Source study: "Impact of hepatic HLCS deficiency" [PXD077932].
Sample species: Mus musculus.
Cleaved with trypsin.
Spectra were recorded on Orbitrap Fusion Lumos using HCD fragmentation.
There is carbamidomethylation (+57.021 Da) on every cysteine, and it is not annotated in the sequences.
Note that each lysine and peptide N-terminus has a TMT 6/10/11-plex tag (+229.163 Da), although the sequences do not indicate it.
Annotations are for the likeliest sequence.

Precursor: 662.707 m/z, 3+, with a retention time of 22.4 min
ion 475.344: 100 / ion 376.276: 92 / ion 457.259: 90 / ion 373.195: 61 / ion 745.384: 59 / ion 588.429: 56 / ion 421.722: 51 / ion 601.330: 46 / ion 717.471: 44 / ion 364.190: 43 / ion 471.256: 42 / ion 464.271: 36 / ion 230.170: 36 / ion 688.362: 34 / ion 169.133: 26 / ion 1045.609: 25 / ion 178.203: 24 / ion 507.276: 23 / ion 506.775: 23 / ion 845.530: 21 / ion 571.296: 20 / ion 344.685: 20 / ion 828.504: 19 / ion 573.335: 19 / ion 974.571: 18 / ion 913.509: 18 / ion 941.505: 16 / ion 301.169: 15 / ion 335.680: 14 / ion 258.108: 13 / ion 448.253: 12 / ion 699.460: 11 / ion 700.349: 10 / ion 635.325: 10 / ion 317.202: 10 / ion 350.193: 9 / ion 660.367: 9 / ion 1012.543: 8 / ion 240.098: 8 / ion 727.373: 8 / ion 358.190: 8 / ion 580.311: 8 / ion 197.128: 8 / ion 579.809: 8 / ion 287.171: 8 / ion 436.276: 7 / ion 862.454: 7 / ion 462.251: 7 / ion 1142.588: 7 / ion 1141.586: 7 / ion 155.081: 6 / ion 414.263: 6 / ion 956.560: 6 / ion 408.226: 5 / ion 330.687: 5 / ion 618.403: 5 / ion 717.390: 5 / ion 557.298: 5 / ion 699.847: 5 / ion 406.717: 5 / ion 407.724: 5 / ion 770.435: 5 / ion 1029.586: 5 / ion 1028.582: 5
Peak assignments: {"376.276": "y(1)", "475.344": "y(2)", "588.429": "y(3)", "717.471": "y(4)", "845.530": "y(5)", "974.571": "y(6)", "1045.609": "y(7)", "317.202": "b(1)", "464.271": "b(2)", "601.330": "b(3)", "301.169": "b(3)^2", "688.362": "b(4)", "344.685": "b(4)^2", "745.384": "b(5)", "373.195": "b(5)^2", "421.722": "b(6)^2", "941.505": "b(7)", "471.256": "b(7)^2", "1012.543": "b(8)", "506.775": "b(8)^2", "1141.586": "b(9)", "571.296": "b(9)^2", "635.325": "b(10)^2", "699.847": "b(11)^2", "699.460": "y(4)-H2O", "828.504": "y(5)-NH3", "414.263": "y(5)-H2O^2", "956.560": "y(6)-H2O", "1028.582": "y(7)-NH3", "335.680": "b(4)-H2O^2", "727.373": "b(5)-H2O", "364.190": "b(5)-H2O^2", "462.251": "b(7)-H2O^2", "436.276": "a(2)", "573.335": "a(3)", "660.367": "a(4)", "717.390": "a(5)", "913.509": "a(7)", "155.081": "internal-GP", "169.133": "internal-PV-CO", "197.128": "internal-PV", "240.098": "internal-EQ-H2O", "258.108": "internal-EQ", "230.170": "cleaved tag", "507.276": "b(8)^2 isotope", "1029.586": "y(7)-NH3 isotope", "1142.588": "b(9) isotope"}
Call: SFHSGPVAEQEIVK
P(correct): 0.99
Mods: only the fixed ones; Intensity explained: 84%; Cleavages seen: 13 of 13; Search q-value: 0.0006; Source protein: Indolethylamine N-methyltransferase (Inmt, P40936); Residues whose order the peaks leave open: none